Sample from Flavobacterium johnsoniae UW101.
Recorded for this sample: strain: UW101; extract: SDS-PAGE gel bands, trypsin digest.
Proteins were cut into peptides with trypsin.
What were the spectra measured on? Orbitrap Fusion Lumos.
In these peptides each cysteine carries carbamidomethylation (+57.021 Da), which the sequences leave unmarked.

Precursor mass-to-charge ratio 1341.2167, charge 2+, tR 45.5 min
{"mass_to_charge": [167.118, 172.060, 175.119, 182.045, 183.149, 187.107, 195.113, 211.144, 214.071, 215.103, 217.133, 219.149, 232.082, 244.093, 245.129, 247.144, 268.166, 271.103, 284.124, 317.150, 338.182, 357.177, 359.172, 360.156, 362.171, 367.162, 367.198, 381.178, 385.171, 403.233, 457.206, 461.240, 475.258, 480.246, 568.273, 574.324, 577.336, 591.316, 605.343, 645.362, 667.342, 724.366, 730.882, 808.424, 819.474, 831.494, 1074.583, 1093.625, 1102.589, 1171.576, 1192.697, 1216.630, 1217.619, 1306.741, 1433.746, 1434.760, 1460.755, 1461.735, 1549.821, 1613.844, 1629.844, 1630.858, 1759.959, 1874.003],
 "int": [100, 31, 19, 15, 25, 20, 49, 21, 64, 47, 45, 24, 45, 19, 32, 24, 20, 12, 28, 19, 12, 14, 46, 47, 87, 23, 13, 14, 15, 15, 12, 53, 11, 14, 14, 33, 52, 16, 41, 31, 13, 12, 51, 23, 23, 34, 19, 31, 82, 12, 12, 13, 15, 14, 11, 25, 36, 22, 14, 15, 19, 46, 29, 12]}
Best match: DVFVLAYNPLDQNVYVSKNEILK [almost certain, 99%]
Monoisotopic mass: 2680.4112 Da
Precursor mass error: +2.8 ppm
Matched intensity: 32%
Order not fixed by the main ion series: D1-V2, P9-L10, D11-Q12, Y15-V16, S17-K23
Interpreted peaks:
831.49 y7
1093.63 y9
1192.70 y10
1306.74 y11
1549.82 y13
1759.96 y15
1874.00 y16
215.10 b2
362.17 b3
461.24 b4
574.32 b5
645.36 b6
808.42 b7
1102.59 y19-NH3²⁺
187.11 a2
357.18 int. LDQ
457.21 int. DQNV
568.27 int. PLDQN
667.34 int. PLDQNV